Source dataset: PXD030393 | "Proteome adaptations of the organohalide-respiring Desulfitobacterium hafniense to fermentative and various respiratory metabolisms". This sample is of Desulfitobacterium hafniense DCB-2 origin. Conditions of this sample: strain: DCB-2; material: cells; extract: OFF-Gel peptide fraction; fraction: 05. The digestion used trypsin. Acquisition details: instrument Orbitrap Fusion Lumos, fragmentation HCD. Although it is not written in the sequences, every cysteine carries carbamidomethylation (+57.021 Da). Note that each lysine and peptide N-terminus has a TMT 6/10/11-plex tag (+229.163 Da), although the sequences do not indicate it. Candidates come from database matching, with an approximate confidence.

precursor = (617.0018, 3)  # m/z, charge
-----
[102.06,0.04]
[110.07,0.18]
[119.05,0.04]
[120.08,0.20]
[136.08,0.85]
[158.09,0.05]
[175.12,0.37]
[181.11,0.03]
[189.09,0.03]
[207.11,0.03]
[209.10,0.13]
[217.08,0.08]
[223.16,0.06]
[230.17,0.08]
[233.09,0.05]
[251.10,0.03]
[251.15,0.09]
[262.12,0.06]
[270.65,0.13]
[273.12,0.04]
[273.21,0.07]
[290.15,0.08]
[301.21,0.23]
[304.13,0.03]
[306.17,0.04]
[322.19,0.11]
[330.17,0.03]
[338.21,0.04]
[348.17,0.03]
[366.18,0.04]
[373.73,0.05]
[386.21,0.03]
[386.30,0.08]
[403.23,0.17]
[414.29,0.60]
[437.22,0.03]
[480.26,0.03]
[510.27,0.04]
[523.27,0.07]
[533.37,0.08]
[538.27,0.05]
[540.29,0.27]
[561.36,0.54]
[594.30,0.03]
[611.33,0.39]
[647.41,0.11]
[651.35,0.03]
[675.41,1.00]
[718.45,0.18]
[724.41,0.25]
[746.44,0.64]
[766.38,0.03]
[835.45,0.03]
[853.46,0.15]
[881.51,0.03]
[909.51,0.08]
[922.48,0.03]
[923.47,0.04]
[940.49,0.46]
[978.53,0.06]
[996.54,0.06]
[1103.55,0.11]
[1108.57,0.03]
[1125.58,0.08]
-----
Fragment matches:
mz,ion
175.12,y1 +R
290.15,y2 +D
403.23,y3 +L
540.29,y4 +H
270.65,y4++
611.33,y5 +A
306.17,y5++
724.41,y6 +L
853.46,y7 +E
940.49,y8 +S
1103.55,y9 +Y
301.21,b1 +A
414.29,b2 +L
561.36,b3 +F
675.41,b4 +N
746.44,b5 +A
909.51,b6 +Y
996.54,b7 +S
1125.58,b8 +E
158.09,y1-NH3
273.12,y2-NH3
386.21,y3-NH3
523.27,y4-NH3
594.30,y5-NH3
835.45,y7-H2O
922.48,y8-H2O
978.53,b7-H2O
273.21,a1
386.30,a2
533.37,a3
647.41,a4
718.45,a5
881.51,a6
181.11,int(AH-CO)
189.09,int(SE-CO)
209.10,int(AH)
217.08,int(SE)
223.16,int(HL-CO)
233.09,int(YS-H2O)
251.10,int(YS)
251.15,int(HL)
262.12,int(FN)
322.19,int(LAH)
330.17,int(SEL)
366.18,int(HLD)
437.22,int(AHLD)
102.06,E immonium
110.07,H immonium
120.08,F immonium
136.08,Y immonium
230.17,cleaved tag
First choice: ALFNAYSELAHLDR (0.99)
Molecular formula: C81[13C]4H130N21[15N]O24 | Error: +5.6 ppm | Intensity explained: 95% | Cleavages seen: 13 of 13 | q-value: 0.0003 | Source protein: Putative K(+)-stimulated pyrophosphate-energized sodium pump (hppA, B8FXV7) | Specificity: one end was not made by the enzyme | Order taken from the database: none